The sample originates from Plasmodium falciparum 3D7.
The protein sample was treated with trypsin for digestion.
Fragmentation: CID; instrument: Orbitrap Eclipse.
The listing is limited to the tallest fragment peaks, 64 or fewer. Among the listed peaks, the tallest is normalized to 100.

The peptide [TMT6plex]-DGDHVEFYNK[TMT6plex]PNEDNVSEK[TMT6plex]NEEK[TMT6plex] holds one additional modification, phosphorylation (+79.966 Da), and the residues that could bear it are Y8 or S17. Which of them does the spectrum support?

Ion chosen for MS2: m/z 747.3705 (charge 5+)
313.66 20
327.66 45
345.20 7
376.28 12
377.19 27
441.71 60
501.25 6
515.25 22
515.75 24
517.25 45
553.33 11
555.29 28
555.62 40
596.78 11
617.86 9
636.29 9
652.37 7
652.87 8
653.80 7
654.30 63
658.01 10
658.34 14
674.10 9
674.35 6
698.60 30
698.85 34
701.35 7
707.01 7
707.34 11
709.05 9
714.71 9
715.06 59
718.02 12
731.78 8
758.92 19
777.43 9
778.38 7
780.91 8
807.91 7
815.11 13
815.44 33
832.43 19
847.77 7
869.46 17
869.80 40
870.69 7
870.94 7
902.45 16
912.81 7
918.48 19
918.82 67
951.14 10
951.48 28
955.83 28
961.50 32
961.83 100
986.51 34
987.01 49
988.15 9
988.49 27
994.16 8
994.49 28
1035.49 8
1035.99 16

Site: S17. Peptide: [TMT6plex]-DGDHVEFYNK[TMT6plex]PNEDNVS[Phospho]EK[TMT6plex]NEEK[TMT6plex]. For b(10)+++ at 555.29, b(8)++ at 596.78 and b(10)++ at 832.43, S17 gives a match and placement on Y8 gives none.

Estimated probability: 99%
Fragment matches:
327.66: b(4)++
345.20: b(1)
376.28: y(1)
377.19: b(5)++
441.71: b(6)++
515.25: b(7)++
515.75: b(7)++ M+1
517.25: b(3)
553.33: y(5)++
555.29: b(10)+++
555.62: b(10)+++ M+1
596.78: b(8)++
617.86: y(6)++
636.29: b(4)-H2O
652.37: y(7)-H3PO4++
652.87: y(7)-H3PO4++ M+1
653.80: b(9)++
654.30: b(4)
701.35: y(7)++
707.01: b(14)+++
707.34: b(14)+++ M+1
758.92: y(9)-H3PO4++
807.91: y(9)++
832.43: b(10)++
847.77: y(15)+++
951.14: y(17)+++
951.48: y(17)+++ M+1
986.51: y(13)-H3PO4++
987.01: y(13)-H3PO4++ M+1
994.16: y(18)+++
1035.49: y(13)++
1035.99: y(13)++ M+1